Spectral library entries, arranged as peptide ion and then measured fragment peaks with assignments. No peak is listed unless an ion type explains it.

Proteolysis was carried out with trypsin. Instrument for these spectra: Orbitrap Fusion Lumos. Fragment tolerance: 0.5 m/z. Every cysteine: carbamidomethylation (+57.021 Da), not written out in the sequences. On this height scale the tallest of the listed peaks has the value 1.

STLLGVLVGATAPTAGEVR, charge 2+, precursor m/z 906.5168
284.3 = 0.07 = b3-H2O
302.3 = 0.03 = b3
454.4 = 0.06 = b5-H2O
472.4 = 0.05 = b5
543.5 = 0.04 = a6
553.4 = 0.08 = b6-H2O
571.5 = 0.08 = b6
666.5 = 0.05 = b7-H2O
684.5 = 0.06 = b7
712.4 = 0.05 = y7-NH3
729.5 = 0.21 = y7
800.6 = 0.14 = y8
897.8 = 0.04 = p-H2O(2+)
901.6 = 0.23 = y9
972.6 = 0.19 = y10
1011.6 = 0.06 = y11-H2O
1029.6 = 1.00 = y11
1110.6 = 0.04 = y12-H2O
1128.7 = 0.54 = y12
1223.7 = 0.04 = y13-H2O
1241.7 = 0.54 = y13
1340.8 = 0.09 = y14
1397.8 = 0.24 = y15
Probability correct: 0.99

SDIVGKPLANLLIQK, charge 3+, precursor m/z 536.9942
316.4 = 0.12 = b3
388.5 = 0.06 = y3
501.5 = 0.10 = y4
505.5 = 0.32 = y9(2+)
569.6 = 0.07 = y10(2+)
598.0 = 0.17 = y11(2+)
614.5 = 0.05 = y5
647.8 = 0.48 = y12(2+)
704.0 = 0.09 = y13(2+)
728.6 = 0.09 = y6
761.7 = 0.04 = y14(2+)
793.5 = 0.03 = b8-NH3
799.6 = 0.12 = y7
863.6 = 0.04 = b9-H2O
912.7 = 0.07 = y8
992.7 = 0.05 = y9-NH3
995.6 = 0.04 = b10
1009.7 = 1.00 = y9
1194.8 = 0.04 = y11
Probability correct: 0.99

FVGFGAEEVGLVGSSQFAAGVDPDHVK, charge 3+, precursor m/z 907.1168
219.3 = 0.34 = a2
247.2 = 0.16 = b2
304.3 = 0.16 = b3
383.3 = 0.15 = y3
577.4 = 0.13 = y5-H2O
595.4 = 1.00 = y5
690.4 = 0.14 = b7-H2O
692.4 = 0.12 = y6-H2O
710.5 = 0.28 = y6
720.4 = 0.11 = y14-H2O(2+)
791.5 = 0.11 = y7-H2O
809.5 = 0.13 = y7
837.5 = 0.12 = b8
866.5 = 0.66 = y8
892.8 = 0.15 = y18(2+)
918.5 = 0.10 = b9-H2O or b19-H2O(2+)
937.6 = 0.67 = y9
975.6 = 0.11 = b10-H2O
993.5 = 0.18 = b10
1008.6 = 0.71 = y10
1088.6 = 0.12 = b11-H2O
1106.7 = 0.34 = b11 or y22(2+)
1134.9 = 0.15 = y23(2+)
1155.7 = 0.48 = y11
1205.7 = 0.18 = b12
1237.9 = 0.19 = b25(2+)
1266.7 = 0.12 = y12-NH3
1283.7 = 0.13 = y12
1370.8 = 0.22 = y13
1457.8 = 0.18 = y14
1496.8 = 0.12 = y15-H2O
1514.8 = 0.86 = y15
1613.8 = 0.36 = y16
1783.9 = 0.29 = y18
Probability correct: 0.99

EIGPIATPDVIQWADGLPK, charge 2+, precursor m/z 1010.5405
414.5 = 0.05 = y4
492.5 = 0.07 = b5-H2O
553.5 = 0.07 = a6
563.5 = 0.03 = b6-H2O
600.5 = 0.05 = y6
654.5 = 0.04 = a7
664.6 = 0.05 = b7-H2O
670.2 = 0.04 = y12(2+)
786.6 = 0.08 = y7
897.6 = 0.03 = y8-NH3
914.6 = 0.08 = y8
1027.7 = 0.10 = y9
1126.8 = 0.06 = y10
1241.8 = 0.05 = y11
1320.8 = 0.03 = y12-H2O
1338.8 = 1.00 = y12
1439.8 = 0.40 = y13
1492.8 = 0.05 = y14-H2O
1510.9 = 0.33 = y14
1623.9 = 0.04 = y15
1778.0 = 0.04 = y17
Probability correct: 0.99

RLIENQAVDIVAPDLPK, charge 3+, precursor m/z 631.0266
244.3 = 0.14 = y2
378.0 = 0.26 = b6(2+)
383.4 = 0.13 = b3
413.5 = 0.28 = b7(2+)
512.4 = 0.17 = b4
520.5 = 0.13 = b9(2+)
569.4 = 0.44 = y5
626.5 = 0.18 = b5 or b11(2+)
640.4 = 0.55 = y6
739.5 = 0.74 = y7
754.5 = 0.51 = b6
797.6 = 0.14 = a7
807.5 = 0.13 = b7-H2O
825.5 = 0.86 = b7
852.6 = 0.21 = y8
924.6 = 0.20 = b8
967.6 = 0.85 = y9
1039.6 = 1.00 = b9
1066.7 = 0.26 = y10
1152.6 = 0.22 = b10
Probability correct: 0.99

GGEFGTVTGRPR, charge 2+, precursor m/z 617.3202
244.2 = 0.21 = b3
272.2 = 0.19 = y2
422.3 = 0.14 = y8(2+)
485.3 = 0.15 = y4
496.1 = 1.00 = y9(2+)
560.5 = 0.20 = y10(2+)
569.4 = 0.37 = y5-NH3
586.4 = 0.37 = y5
608.3 = 0.71 = p-H2O(2+)
630.4 = 0.14 = b7-H2O
668.4 = 0.24 = y6-NH3
685.5 = 0.18 = y6
769.5 = 0.23 = y7-NH3
786.5 = 0.15 = y7
806.5 = 0.13 = b9
843.5 = 0.42 = y8
962.5 = 0.37 = b10
973.6 = 0.28 = y9-NH3
990.6 = 0.14 = y9
Probability correct: 0.99